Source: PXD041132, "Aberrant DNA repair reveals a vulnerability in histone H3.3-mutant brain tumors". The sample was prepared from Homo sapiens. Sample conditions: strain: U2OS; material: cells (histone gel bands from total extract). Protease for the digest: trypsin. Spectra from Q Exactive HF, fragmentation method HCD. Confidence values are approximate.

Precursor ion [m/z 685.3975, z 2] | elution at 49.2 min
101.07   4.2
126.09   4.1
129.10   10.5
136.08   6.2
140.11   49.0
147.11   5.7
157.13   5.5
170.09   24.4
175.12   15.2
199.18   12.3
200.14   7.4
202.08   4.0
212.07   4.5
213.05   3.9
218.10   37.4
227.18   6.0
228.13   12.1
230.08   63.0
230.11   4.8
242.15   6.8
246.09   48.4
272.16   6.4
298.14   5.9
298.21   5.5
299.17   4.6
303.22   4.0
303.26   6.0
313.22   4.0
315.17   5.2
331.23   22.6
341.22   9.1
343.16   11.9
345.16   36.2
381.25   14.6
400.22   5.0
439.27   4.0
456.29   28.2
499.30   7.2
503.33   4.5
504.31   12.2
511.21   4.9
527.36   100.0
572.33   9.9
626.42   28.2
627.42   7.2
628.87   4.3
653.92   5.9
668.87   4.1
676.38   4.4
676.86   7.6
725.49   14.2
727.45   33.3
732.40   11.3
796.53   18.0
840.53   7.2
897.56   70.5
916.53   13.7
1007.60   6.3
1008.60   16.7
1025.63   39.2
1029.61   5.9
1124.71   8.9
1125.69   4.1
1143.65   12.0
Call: NMVQTAVVPVK[Propionyl]K
Reliability: strong
Alternative assignments: none found
Modified residues: propionylation on K11
Calculated monoisotopic mass: 1368.7799 Da
Precursor mass error: +0.4 ppm
Share of listed intensity explained: 42%
Cleavages seen: 8 of 11
Protein match: Nuclear inhibitor of protein phosphatase 1 (PPP1R8, Q12972)
Species: Homo sapiens
Residues whose order the peaks leave open: N1-M2, Q4-T5, P9-V10
Peak labels: 147.11 is y1 | 331.23 is y2 | 527.36 is y4 | 626.42 is y5 | 725.49 is y6 | 796.53 is y7 | 1124.71 is y10 | 246.09 is b2 | 345.16 is b3 | 129.10 is y1-H2O | 313.22 is y2-H2O | 1008.60 is y9-NH3 | 218.10 is a2 | 200.14 is int(VQ-CO) | 228.13 is int(VQ) | 230.11 is int(QT) | 272.16 is int(TAV) | 381.25 is int(PVK[Propionyl]) | 400.22 is int(VQTA) | 101.07 is imm. Q